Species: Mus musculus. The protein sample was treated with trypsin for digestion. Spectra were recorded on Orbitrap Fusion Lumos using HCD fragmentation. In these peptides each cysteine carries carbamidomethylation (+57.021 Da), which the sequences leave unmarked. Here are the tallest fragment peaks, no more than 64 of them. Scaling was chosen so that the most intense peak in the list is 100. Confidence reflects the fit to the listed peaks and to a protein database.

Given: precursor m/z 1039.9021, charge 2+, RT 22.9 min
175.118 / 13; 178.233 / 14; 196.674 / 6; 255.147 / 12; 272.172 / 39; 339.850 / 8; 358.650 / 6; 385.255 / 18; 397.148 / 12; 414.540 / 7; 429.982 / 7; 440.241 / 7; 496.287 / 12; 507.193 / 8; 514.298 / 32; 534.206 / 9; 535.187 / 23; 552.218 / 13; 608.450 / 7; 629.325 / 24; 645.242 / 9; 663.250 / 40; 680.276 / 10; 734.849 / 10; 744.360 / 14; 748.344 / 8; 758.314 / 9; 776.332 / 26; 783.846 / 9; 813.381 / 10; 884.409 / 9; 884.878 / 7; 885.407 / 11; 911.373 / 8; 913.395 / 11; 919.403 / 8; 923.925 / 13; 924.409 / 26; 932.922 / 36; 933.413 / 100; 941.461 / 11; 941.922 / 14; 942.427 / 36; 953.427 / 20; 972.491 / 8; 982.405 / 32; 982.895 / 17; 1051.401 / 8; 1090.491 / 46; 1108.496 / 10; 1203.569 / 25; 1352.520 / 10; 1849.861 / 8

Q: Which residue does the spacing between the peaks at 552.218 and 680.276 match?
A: The distance between the peaks is 128.058, which fits the residue mass of glutamine (Q), 128.059.

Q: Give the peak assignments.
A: 175.118 y(1) +R; 272.172 y(2) +P; 385.255 y(3) +I; 514.298 y(4) +E; 629.325 y(5) +D; 744.360 y(6) +D; 552.218 b(6); 680.276 b(7) +Q; 255.147 y(2)-17; 496.287 y(4)-18; 813.381 y(7)-98; 884.409 y(8)-98; 1051.401 y(9)-98; 783.846 y(13)-98^2; 397.148 b(5)-18; 534.206 b(6)-18; 535.187 b(6)-17; 663.250 b(7)-17; 776.332 b(8)-17; 913.395 b(9)-17; 1352.520 b(13)-98

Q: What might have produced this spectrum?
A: QGGGDHQIHS(+79.97)AS(+79.97)DDEIPR (0.99)

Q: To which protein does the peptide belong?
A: BTB/POZ domain-containing protein 8 (Btbd8, D3YUB6), residues 1286 to 1303 (not unique: other genes encoding it, 1).

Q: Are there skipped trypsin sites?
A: No site was missed.

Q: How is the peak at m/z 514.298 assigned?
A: m/z 514.298 is labelled y(4), which refers to the last 4 residues (EIPR), charge 1+.